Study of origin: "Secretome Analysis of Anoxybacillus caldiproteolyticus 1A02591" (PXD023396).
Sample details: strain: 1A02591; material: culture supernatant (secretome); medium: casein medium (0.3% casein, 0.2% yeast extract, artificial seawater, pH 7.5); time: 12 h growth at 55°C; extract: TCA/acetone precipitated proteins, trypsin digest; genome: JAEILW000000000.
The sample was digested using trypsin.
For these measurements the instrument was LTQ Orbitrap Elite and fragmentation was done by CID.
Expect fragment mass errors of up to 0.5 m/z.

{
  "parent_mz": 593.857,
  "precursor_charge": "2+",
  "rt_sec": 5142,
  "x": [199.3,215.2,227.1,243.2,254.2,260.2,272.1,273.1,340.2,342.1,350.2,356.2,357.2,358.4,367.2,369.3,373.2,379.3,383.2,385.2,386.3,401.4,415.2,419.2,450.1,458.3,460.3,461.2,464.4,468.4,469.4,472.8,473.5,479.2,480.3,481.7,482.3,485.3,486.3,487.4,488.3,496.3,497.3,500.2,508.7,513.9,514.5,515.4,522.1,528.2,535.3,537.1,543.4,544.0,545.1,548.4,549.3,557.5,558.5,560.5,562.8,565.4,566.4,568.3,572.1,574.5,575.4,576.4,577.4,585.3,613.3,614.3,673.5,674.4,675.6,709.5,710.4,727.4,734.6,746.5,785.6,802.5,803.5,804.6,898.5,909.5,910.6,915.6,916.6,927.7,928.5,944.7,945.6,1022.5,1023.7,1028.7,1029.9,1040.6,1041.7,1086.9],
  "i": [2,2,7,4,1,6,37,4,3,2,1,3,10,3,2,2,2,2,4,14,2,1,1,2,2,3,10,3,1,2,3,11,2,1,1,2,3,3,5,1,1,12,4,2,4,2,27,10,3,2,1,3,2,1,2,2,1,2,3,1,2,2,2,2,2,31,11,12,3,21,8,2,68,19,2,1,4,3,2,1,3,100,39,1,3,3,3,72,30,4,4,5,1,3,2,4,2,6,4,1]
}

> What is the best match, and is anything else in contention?
TGLLEVNSILK
Confidence in the match: very high
Other possibilities: none

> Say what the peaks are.
243.2 (y2-NH3) | 260.2 (y2) | 272.1 (b3) | 356.2 (y3-NH3) | 357.2 (a4) | 373.2 (y3) | 385.2 (b4) | 386.3 (b4 iso1) | 458.3 (y8 2+) | 460.3 (y4) | 461.2 (y4 iso1) | 486.3 (a5) | 496.3 (b5-H2O) | 497.3 (b5-H2O iso1) | 514.5 (b5 or y9 2+) | 574.5 (y5) | 575.4 (y5 iso1) | 613.3 (b6) | 614.3 (b6 iso1) | 673.5 (y6) | 674.4 (y6 iso1) | 710.4 (b7-NH3) | 727.4 (b7) | 802.5 (y7) | 803.5 (y7 iso1) | 898.5 (y8-NH3) | 909.5 (b9-H2O) | 915.6 (y8) | 916.6 (y8 iso1) | 1028.7 (y9) | 1029.9 (y9 iso1) | 1040.6 (b10) | 1041.7 (b10 iso1)

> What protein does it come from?
Flagellar hook-associated protein 1 (HNR31_001391, A0A7V9Z600), residues 175 to 185.

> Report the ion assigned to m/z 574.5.
m/z 574.5 is due to y5, that is, the last 5 residues (NSILK), charge 1+.

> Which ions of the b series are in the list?
b3, b4, b6, b7 and b10.

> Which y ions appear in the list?
y2, y3, y4, y5, y6, y7, y8 and y9.